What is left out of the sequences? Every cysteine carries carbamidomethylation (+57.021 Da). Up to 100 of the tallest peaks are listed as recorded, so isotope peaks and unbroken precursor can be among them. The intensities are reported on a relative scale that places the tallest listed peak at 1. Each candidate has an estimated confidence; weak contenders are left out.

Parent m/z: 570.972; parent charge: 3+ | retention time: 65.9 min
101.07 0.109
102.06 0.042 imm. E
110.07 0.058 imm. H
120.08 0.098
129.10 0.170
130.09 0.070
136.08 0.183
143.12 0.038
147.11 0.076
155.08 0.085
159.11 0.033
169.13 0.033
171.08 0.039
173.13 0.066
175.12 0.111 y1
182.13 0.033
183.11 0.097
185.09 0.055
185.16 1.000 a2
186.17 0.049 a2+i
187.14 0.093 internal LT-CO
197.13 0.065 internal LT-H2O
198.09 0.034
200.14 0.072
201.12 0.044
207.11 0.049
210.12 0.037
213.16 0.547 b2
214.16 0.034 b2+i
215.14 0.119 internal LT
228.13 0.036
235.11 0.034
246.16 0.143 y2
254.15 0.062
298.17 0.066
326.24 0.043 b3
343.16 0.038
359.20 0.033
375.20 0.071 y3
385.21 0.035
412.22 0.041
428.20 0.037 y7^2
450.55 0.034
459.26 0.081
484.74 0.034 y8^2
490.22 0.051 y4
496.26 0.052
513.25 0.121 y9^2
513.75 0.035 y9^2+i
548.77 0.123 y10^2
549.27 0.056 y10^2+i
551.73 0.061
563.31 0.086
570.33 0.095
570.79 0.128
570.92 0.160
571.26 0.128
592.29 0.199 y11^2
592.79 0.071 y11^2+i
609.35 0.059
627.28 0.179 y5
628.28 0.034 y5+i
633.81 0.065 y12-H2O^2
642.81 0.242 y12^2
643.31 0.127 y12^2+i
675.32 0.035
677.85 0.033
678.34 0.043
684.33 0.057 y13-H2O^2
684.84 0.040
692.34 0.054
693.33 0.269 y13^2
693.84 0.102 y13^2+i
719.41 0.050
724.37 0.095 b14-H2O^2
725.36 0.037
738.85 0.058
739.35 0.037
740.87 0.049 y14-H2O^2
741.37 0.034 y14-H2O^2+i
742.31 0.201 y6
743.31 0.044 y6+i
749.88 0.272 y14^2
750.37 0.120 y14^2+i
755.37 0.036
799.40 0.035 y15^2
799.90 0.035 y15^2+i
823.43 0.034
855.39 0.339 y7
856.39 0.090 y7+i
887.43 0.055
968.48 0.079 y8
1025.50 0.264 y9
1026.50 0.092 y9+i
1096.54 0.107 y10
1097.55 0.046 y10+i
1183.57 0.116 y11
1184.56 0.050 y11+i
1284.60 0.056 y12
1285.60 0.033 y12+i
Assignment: IVLTTSAGIIDHDEAR [very high, 99%]
Formula: C73H123N21O26
Calculated mass: 1709.8948 Da
Share of listed intensity explained: 67%
Bonds covered: 15 of 15
Source protein: 40S ribosomal protein S15a (AXG93_209s1160, A0A176W5G8)
Organism: Marchantia polymorpha
Observed mass: 1709.894 Da
Cleavage: one end was not made by the enzyme
Order taken from the database: none

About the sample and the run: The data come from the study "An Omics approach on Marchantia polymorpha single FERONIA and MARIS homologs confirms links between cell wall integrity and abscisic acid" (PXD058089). The biological material was derived from Marchantia polymorpha. Recorded for this sample: run type: fraction series; material: thallus with rhizoids; pooled conditions: Tak-1, Tak-2, Mpfer-1, Mpmri-1; extract: strong cation exchange fractionation; fraction: SCX fraction 8. The digest was prepared with trypsin. Spectra were acquired by HCD fragmentation; the instrument was Q Exactive Plus.